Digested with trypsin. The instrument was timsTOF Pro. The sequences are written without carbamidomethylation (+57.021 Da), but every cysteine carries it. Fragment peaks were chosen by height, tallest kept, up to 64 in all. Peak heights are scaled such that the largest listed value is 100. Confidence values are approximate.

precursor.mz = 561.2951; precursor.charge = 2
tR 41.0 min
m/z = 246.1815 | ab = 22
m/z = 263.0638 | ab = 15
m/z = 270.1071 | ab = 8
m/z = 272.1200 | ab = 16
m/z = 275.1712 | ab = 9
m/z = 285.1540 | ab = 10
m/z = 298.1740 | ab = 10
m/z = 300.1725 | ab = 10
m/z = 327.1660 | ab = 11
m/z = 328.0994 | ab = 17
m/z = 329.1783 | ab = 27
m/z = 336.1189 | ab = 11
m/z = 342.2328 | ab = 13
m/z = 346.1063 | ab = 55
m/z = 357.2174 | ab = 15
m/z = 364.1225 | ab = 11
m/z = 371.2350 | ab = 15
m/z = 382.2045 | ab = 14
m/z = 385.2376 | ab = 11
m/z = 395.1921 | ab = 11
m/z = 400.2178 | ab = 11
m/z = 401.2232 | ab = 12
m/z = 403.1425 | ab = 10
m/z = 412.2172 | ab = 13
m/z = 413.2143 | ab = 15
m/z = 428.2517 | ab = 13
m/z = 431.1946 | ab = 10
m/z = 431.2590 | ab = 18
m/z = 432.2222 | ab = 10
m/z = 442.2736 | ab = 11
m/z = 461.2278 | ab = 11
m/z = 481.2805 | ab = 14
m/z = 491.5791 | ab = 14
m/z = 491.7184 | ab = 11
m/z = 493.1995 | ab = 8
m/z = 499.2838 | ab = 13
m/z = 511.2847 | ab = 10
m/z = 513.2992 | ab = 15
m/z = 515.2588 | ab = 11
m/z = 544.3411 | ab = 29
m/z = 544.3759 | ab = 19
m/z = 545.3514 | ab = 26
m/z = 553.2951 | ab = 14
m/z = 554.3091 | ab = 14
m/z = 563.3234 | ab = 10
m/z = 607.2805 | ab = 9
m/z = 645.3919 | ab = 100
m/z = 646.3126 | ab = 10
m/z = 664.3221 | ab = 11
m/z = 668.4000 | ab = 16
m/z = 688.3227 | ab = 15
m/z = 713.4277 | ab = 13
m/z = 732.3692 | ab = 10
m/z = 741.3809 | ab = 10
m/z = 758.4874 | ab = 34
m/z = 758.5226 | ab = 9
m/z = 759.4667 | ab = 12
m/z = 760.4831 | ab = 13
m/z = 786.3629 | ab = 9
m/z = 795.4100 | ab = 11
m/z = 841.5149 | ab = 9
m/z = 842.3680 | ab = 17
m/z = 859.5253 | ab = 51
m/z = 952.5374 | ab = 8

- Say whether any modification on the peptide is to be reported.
  Yes, it bears oxidation on M2.

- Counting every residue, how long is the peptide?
  10 residues long.

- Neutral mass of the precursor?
  1120.576 Da, where the mass equals 2 times (m/z − 1.00728).

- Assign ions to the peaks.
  {"246.1815": "y2 +VK", "431.2590": "y4 +NA", "544.3411": "y5 +L", "645.3919": "y6 +T", "758.4874": "y7 +I", "859.5253": "y8 +T", "364.1225": "b3 +DM[Oxidation]T", "371.2350": "y7-NH3^2", "841.5149": "y8-H2O", "346.1063": "b3-H2O", "741.3809": "b7-CH4SO", "336.1189": "a3", "285.1540": "int. NAV", "400.2178": "int. TLNA"}

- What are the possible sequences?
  {"DM[Oxidation]TITLNAVK": "near certain"}